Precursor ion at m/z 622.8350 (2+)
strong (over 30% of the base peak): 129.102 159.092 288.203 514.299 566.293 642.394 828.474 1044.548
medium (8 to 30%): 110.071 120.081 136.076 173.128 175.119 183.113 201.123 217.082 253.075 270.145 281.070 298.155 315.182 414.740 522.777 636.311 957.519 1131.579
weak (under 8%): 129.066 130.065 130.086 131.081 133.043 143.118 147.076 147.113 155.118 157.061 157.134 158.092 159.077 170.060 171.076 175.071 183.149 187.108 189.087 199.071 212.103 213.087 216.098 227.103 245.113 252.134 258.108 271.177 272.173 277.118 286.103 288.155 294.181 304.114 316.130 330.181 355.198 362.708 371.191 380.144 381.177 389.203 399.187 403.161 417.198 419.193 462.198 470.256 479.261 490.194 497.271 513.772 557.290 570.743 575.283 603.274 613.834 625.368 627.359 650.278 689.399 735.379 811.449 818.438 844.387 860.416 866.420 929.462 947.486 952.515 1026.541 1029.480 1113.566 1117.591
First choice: LSSEWKPEIR
Match confidence: confident
Close rivals: none close
Mods: none; Elemental formula: C56H89N15O17; Calculated mass: 1243.6561 Da; Mass error: -0.5 ppm; Share of listed intensity explained: 69%; Bonds covered: 8 of 9; Residues whose order the peaks leave open: P7-E8
Peaks accounted for:
internal-SS-CO: 147.076
internal-SS-H2O: 157.061
y1-NH3+: 158.092
imm. W: 159.092
a2+: 173.128
internal-SS: 175.071
y1+: 175.119
b2-H2O+: 183.113
internal-SE-CO: 189.087
internal-SE-H2O: 199.071
b2+: 201.123
internal-SE: 217.082
internal-PE: 227.103
b3-H2O+: 270.145
y2-NH3+: 271.177
internal-SSE-H2O: 286.103
b3+: 288.155
y2+: 288.203
internal-SSE: 304.114
internal-WK: 315.182
internal-EW: 316.130
internal-KPE: 355.198
a4+: 389.203
b4-H2O+: 399.187
internal-SEW: 403.161
y6++: 414.740
b4+: 417.198
y7-H2O++: 470.256
y7++: 479.261
internal-SSEW: 490.194
y4-NH3+: 497.271
y8-H2O++: 513.772
y4+: 514.299
y8++: 522.777
y9-H2O++: 557.290
y9++: 566.293
a5+: 575.283
b5+: 603.274
p-H2O++: 613.834
y5-NH3+: 625.368
y5+: 642.394
y6-NH3+: 811.449
y6+: 828.474
y7+: 957.519
y8-H2O+: 1026.541
y8+: 1044.548
y9-H2O+: 1113.566
y9+: 1131.579

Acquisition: Species: Bos taurus. Sample details: material: rod outer segment membranes. Proteins were subjected to digestion with trypsin. Mass spectrometer: Orbitrap Exploris 480. Fragmentation method: HCD.